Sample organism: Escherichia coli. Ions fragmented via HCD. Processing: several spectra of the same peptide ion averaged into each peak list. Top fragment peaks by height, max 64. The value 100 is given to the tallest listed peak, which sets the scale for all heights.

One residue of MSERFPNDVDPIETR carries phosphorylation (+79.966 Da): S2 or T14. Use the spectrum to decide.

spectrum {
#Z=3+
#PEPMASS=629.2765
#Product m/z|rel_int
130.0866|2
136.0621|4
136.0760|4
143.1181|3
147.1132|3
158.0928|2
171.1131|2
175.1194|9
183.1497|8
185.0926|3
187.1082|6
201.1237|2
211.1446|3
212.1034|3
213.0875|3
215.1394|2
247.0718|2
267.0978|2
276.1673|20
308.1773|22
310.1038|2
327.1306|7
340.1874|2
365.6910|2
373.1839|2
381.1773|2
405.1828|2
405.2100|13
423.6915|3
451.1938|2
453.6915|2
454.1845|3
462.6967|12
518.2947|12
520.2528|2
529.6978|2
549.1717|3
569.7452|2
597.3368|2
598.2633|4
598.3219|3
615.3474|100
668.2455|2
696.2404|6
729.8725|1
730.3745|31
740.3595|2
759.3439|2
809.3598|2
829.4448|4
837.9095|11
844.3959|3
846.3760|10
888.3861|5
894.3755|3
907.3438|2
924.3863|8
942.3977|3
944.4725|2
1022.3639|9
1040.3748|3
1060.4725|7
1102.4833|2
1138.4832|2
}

S2 bears the modification, and the peptide is MS(+79.97)ERFPNDVDPIETR. Localization to S2 is in line with y5^2 at 308.1773, y5 at 615.3474 and y6 at 730.3745; localization to T14 is not.

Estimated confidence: 99%
Annotated peaks: y5 = 615.35; y6 = 730.37; y5^2 = 308.18; y2 = 276.17; y3 = 405.21; y4 = 518.29; y1 = 175.12; int. PI-28 = 183.15; int. PND = 327.13; y7 = 829.44; int. PI = 211.14; int. PN = 212.10; int. DP = 213.09; y5-17 = 598.32; int. DP-28 = 185.09; y8 = 944.47; y6^2 = 365.69; int. PIE = 340.19; y1-17 = 158.09; y5-18 = 597.34; y12^2 = 729.87